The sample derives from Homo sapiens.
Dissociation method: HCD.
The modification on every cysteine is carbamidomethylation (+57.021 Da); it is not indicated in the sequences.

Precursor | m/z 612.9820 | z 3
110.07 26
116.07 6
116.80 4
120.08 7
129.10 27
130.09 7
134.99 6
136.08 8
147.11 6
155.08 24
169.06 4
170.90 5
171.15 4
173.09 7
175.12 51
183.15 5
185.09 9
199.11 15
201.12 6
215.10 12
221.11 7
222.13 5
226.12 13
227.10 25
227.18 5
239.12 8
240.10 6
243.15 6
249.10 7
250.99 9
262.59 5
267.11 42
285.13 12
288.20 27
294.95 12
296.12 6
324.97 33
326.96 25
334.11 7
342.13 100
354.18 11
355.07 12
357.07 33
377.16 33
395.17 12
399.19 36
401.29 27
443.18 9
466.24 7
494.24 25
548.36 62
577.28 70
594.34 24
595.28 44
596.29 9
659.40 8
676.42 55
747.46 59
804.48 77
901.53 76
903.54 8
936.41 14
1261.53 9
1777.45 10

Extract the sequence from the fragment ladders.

For the precursor at m/z 612.9820 in charge state 3+, the neutral mass is 1835.924 Da.

y series (read from the C-terminus; start 19.018, water plus a proton):
y1 175.12: +156.10 = R
y2 288.20: +113.08 = L/I
y3 401.29: +113.09 = L/I
y4 548.36: +147.07 = F
y5 676.42: +128.06 = Q
y6 747.46: +71.04 = A
y7 804.48: +57.02 = G
y8 901.53: +97.05 = P
Between the last y ion and the whole peptide (MH+): 935.40 = residues not identified by this step

Series: b; read from: N-terminus; start: a proton (1.007):
b2 267.11: +266.10 = a gap, perhaps E + H
b3 395.17: +128.06 = Q
b4 494.24: +99.07 = V
b? 936.41: +442.17 = residues not identified by this step

Result: [266.10 Da]QV[442.17 Da]PGAQFLLR, incomplete where a mass is shown. L = Leu or Ile.

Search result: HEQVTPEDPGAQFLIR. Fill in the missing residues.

- HE: calculated 266.102, observed 266.10
- TPED: calculated 442.170, observed 442.17
Whole peptide: calculated 1835.917 Da, measured 1835.924.

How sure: confident, 99%
Matched peaks: 175.12 [y1], 288.20 [y2], 401.29 [y3], 548.36 [y4], 676.42 [y5], 747.46 [y6], 804.48 [y7], 901.53 [y8], 267.11 [b2], 395.17 [b3], 494.24 [b4], 936.41 [b8], 659.40 [y5-NH3], 249.10 [b2-H2O], 377.16 [b3-H2O], 577.28 [b5-H2O], 239.12 [a2], 155.08 [internal PG], 199.11 [internal TP], 201.12 [internal VT], 226.12 [internal PGA], 227.10 [internal PE], 227.18 [internal LI], 342.13 [internal PED], 354.18 [internal PGAQ], 443.18 [internal TPED], 110.07 [Imm-H], 120.08 [Imm-F]